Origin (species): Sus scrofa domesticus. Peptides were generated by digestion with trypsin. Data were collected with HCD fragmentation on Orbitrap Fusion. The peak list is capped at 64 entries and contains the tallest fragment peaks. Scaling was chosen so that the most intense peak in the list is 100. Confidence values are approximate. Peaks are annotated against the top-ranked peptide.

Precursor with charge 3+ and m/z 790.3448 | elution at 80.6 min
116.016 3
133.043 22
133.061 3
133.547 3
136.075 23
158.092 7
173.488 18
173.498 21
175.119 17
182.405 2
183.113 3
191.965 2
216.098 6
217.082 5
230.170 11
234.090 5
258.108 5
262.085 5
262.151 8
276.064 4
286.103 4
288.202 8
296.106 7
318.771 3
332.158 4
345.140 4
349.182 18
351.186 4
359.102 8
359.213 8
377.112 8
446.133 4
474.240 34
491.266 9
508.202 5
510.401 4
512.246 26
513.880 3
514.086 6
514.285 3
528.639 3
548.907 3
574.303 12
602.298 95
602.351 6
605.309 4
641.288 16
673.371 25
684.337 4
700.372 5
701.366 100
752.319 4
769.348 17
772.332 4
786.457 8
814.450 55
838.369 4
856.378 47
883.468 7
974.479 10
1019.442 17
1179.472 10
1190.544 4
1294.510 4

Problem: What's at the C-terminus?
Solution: Arginine (R).

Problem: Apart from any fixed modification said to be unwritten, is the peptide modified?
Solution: Yes. Modification list: a TMT 6/10/11-plex tag on the N-terminus, carbamidomethylation on C6 and carbamidomethylation on C9.

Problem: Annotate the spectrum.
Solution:
  701.366 b4
  602.298 b3
  814.450 b5
  856.378 y7
  474.240 b2
  512.246 y4
  673.371 a4
  136.075 immonium Y
  133.043 immonium C(cam)
  349.182 y3
  175.119 y1
  769.348 y6
  1019.442 y8
  641.288 y5
  574.303 a3
  230.170 whole tag
  974.479 b6
  1179.472 y9
  359.102 int(C[+57.0215]TD-H2O)
  377.112 int(C[+57.0215]TD)
  786.457 a5
  359.213 b1
  262.151 y2
  158.092 y1-NH3
  216.098 int(SQ)
  217.082 int(TD)
  234.090 int(C[+57.0215]T-CO)
  258.108 int(QE)
  262.085 int(C[+57.0215]T)
  508.202 int(YSQE)
  752.319 y6-NH3
  332.158 y3-NH3
  1190.544 b8
  276.064 int(DC[+57.0215])
  838.369 y7-H2O
  1294.510 y10
  345.140 int(SQE)
  684.337 b4-NH3

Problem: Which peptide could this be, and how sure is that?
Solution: [+229.1629]-EDQVLC[+57.0215]TDC[+57.0215]YSQEYSSR
Assignment confidence: very strong, 99%

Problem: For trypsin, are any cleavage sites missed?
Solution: It has none.